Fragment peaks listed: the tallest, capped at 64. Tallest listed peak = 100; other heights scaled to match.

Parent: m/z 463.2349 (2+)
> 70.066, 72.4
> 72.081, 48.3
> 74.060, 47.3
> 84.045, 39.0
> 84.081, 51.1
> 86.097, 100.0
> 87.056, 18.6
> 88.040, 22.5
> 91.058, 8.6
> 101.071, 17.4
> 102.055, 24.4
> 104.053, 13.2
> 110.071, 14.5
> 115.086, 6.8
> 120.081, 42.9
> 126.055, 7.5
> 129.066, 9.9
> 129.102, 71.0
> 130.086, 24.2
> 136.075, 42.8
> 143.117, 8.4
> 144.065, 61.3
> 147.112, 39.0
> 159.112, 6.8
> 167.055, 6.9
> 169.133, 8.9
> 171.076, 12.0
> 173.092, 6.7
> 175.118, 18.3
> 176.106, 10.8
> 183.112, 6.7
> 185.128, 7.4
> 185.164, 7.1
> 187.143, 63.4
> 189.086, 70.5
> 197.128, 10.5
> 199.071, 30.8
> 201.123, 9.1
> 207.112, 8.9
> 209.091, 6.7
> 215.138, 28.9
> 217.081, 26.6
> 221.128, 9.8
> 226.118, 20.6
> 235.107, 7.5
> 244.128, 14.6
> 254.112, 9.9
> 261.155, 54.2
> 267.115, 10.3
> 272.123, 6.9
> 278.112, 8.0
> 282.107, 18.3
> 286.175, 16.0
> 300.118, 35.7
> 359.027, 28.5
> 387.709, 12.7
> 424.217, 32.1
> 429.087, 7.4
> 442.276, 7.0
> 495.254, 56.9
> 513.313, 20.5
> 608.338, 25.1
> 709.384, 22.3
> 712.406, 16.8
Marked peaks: Imm-L/I = 86.10; y1-18 = 129.10; a2 = 189.09; y4 = 495.25; y2 = 261.16; Imm-K-17 = 84.08; Imm-T = 74.06; Imm-Y = 136.08; y1 = 147.11; b3-18 = 300.12; y3 = 424.22; b2-18 = 199.07; b2 = 217.08; y5 = 608.34; y1-17 = 130.09; a1 = 88.04; y6 = 709.38; Imm-N = 87.06; internal TLA = 286.18; y2-17 = 244.13
Rank 1: DTTLAYNK - 0.99
PTMs: none
Formula: C40H64N10O15
Calculated monoisotopic mass: 924.4553 Da
Precursor error: -0.0 ppm
Bond coverage: 6 of 7
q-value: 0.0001
Protein match: Complement C1q-like protein 4 (LOC115589661, A0A671VX03)
Protein positions: 27-34
Measured neutral mass: 924.455 Da

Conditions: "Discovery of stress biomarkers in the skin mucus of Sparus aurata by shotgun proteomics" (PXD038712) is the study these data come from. The sample comes from Sparus aurata. Sample details: material: skin mucus; treatment: hypoxia. Proteolysis: trypsin. The instrument was Q Exactive.